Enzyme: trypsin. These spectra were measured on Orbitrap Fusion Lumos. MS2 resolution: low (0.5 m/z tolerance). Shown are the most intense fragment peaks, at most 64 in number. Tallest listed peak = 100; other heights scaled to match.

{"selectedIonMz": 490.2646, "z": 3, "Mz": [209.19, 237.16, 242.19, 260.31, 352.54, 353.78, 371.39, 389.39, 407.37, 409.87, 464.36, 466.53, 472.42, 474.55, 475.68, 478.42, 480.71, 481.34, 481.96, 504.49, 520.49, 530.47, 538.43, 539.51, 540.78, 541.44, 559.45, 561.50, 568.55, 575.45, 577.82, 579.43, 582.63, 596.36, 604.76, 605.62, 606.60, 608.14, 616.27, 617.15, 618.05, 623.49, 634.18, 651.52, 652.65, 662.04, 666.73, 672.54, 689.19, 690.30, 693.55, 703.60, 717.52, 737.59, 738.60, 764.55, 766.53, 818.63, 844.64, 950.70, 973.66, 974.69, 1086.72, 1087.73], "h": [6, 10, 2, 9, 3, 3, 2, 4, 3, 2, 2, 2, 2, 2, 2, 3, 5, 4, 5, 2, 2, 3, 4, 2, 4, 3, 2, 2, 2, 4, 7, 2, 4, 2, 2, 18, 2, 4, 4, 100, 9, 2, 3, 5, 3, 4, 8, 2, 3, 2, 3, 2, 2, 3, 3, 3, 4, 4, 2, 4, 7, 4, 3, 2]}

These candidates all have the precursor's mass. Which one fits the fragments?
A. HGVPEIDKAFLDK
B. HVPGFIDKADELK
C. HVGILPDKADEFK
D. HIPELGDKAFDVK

Option B. A count of matched b and y ions gives 8 for A, 20 for B, 11 for C and 6 for D.

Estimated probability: 99%
Peak annotations: b2 237.16, y2 260.31, y6²⁺ 352.54, y3-H2O 371.39, y3 389.39, y7²⁺ 409.87, y8²⁺ 466.53, b5-H2O 520.49, b5 538.43, b5 M+1 539.51, y10²⁺ 568.55, y5 575.45, b11²⁺ 605.62, y11²⁺ 617.15, b6 651.52, b6 M+1 652.65, b12²⁺ 662.04, y12²⁺ 666.73, y6 703.60, b7 766.53, y7 818.63